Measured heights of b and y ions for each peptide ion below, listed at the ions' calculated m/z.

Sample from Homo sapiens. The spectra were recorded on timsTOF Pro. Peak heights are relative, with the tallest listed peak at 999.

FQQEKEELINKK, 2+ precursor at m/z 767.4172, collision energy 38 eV
mz=275.208 y=883 id=y2
mz=276.134 y=999 id=b2
mz=389.251 y=526 id=y3
mz=404.193 y=696 id=b3
mz=502.335 y=633 id=y4
mz=533.235 y=205 id=b4
mz=615.419 y=330 id=y5
mz=661.330 y=410 id=b5
mz=744.461 y=518 id=y6
mz=790.373 y=428 id=b6
mz=873.504 y=731 id=y7
mz=919.416 y=312 id=b7
mz=1001.599 y=428 id=y8
mz=1032.500 y=339 id=b8
mz=1130.642 y=294 id=y9
mz=1145.584 y=259 id=b9
mz=1258.700 y=89 id=y10

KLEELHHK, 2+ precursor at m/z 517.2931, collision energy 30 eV
mz=284.172 y=444 id=y2
mz=421.231 y=351 id=y3
mz=500.271 y=638 id=b4
mz=534.315 y=684 id=y4
mz=613.356 y=537 id=b5
mz=663.357 y=601 id=y5
mz=750.414 y=194 id=b6
mz=792.400 y=629 id=y6
mz=887.473 y=999 id=b7
mz=905.484 y=416 id=y7

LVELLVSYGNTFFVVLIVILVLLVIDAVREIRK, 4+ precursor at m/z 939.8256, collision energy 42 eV
mz=342.202 y=82 id=b3
mz=416.298 y=197 id=y3
mz=455.286 y=393 id=b4
mz=493.791 y=483 id=y8²⁺
mz=568.370 y=180 id=b5
mz=656.409 y=221 id=y11²⁺
mz=667.439 y=393 id=b6
mz=712.951 y=262 id=y12²⁺
mz=754.471 y=418 id=b7
mz=762.485 y=999 id=y13²⁺
mz=819.027 y=328 id=y14²⁺
mz=875.569 y=360 id=y15²⁺
mz=917.534 y=581 id=b8
mz=925.104 y=459 id=y16²⁺
mz=981.646 y=401 id=y17²⁺
mz=1038.188 y=581 id=y18²⁺
mz=1087.722 y=549 id=y19²⁺
mz=1088.599 y=450 id=b10
mz=1137.256 y=164 id=y20²⁺
mz=1210.790 y=385 id=y21²⁺
mz=1284.324 y=205 id=y22²⁺
mz=1334.848 y=573 id=y23²⁺

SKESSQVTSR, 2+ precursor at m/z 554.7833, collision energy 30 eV
mz=216.134 y=366 id=b2
mz=345.177 y=372 id=b3
mz=363.199 y=298 id=y3
mz=432.209 y=360 id=b4
mz=462.267 y=403 id=y4
mz=519.241 y=161 id=b5
mz=590.326 y=341 id=y5
mz=677.358 y=360 id=y6
mz=746.368 y=267 id=b7
mz=764.390 y=540 id=y7
mz=893.432 y=999 id=y8

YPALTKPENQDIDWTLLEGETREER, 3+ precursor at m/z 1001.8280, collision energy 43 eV
mz=304.162 y=565 id=y2
mz=332.160 y=999 id=b3
mz=433.204 y=787 id=y3
mz=438.712 y=726 id=y7²⁺
mz=445.245 y=545 id=b4
mz=616.318 y=535 id=y10²⁺
mz=674.387 y=222 id=b6
mz=690.353 y=373 id=y5
mz=759.881 y=737 id=y12²⁺
mz=873.936 y=101 id=y14²⁺
mz=931.450 y=394 id=y15²⁺
mz=943.470 y=383 id=b16²⁺
mz=995.479 y=747 id=y16²⁺
mz=1005.460 y=282 id=y8
mz=1052.501 y=333 id=y17²⁺
mz=1165.548 y=222 id=y19²⁺
mz=1208.089 y=101 id=b21²⁺
mz=1229.596 y=333 id=y20²⁺
mz=1257.611 y=252 id=b11
mz=1280.120 y=141 id=y21²⁺
mz=1372.180 y=111 id=y23²⁺

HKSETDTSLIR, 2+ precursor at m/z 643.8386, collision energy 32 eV
mz=266.161 y=410 id=b2
mz=288.203 y=98 id=y2
mz=353.193 y=279 id=b3
mz=401.287 y=90 id=y3
mz=482.236 y=147 id=b4
mz=488.319 y=410 id=y4
mz=583.283 y=102 id=b5
mz=589.367 y=520 id=y5
mz=698.310 y=287 id=b6
mz=704.394 y=98 id=y6
mz=799.358 y=135 id=b7
mz=805.441 y=381 id=y7
mz=886.390 y=106 id=b8
mz=934.484 y=258 id=y8
mz=1021.516 y=999 id=y9
mz=1112.558 y=45 id=b10
mz=1149.611 y=311 id=y10

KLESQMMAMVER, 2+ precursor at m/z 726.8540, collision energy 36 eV
mz=534.270 y=849 id=y4
mz=586.320 y=749 id=b5
mz=717.360 y=899 id=b6
mz=736.348 y=782 id=y6
mz=867.389 y=999 id=y7
mz=1082.479 y=633 id=y9
mz=1211.522 y=183 id=y10

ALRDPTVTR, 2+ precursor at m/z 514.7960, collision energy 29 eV
mz=276.167 y=721 id=y2
mz=341.230 y=999 id=b3
mz=456.257 y=586 id=b4
mz=553.309 y=105 id=b5
mz=573.336 y=608 id=y5
mz=654.357 y=293 id=b6
mz=688.362 y=503 id=y6
mz=753.425 y=278 id=b7

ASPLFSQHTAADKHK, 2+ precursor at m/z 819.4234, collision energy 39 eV
mz=256.129 y=276 id=b3
mz=284.172 y=913 id=y2
mz=412.267 y=370 id=y3
mz=516.282 y=112 id=b5
mz=527.294 y=999 id=y4
mz=598.331 y=284 id=y5
mz=603.314 y=370 id=b6
mz=669.368 y=560 id=y6
mz=770.416 y=388 id=y7
mz=868.431 y=336 id=b8
mz=907.474 y=215 id=y8
mz=969.479 y=224 id=b9
mz=1122.565 y=95 id=y10
mz=1226.580 y=276 id=b12
mz=1354.675 y=293 id=b13

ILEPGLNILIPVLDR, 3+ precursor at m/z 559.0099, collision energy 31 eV
mz=502.298 y=394 id=y4
mz=599.351 y=999 id=y5
mz=712.435 y=338 id=y6
mz=737.419 y=310 id=b7
mz=825.519 y=141 id=y7
mz=850.503 y=520 id=b8

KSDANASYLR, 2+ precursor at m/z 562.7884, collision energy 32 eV
mz=216.134 y=510 id=b2
mz=288.203 y=706 id=y2
mz=587.278 y=304 id=b6
mz=609.336 y=999 id=y5
mz=674.310 y=576 id=b7
mz=723.378 y=348 id=y6
mz=794.416 y=619 id=y7
mz=909.442 y=586 id=y8
mz=996.474 y=239 id=y9

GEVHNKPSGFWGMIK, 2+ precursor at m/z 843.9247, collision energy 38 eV
mz=391.237 y=454 id=y3
mz=423.199 y=848 id=b4
mz=448.259 y=636 id=y4
mz=537.242 y=848 id=b5
mz=634.338 y=166 id=y5
mz=665.337 y=999 id=b6
mz=849.421 y=348 id=b8
mz=1022.513 y=151 id=y9
mz=1427.652 y=394 id=b13
mz=1540.737 y=166 id=b14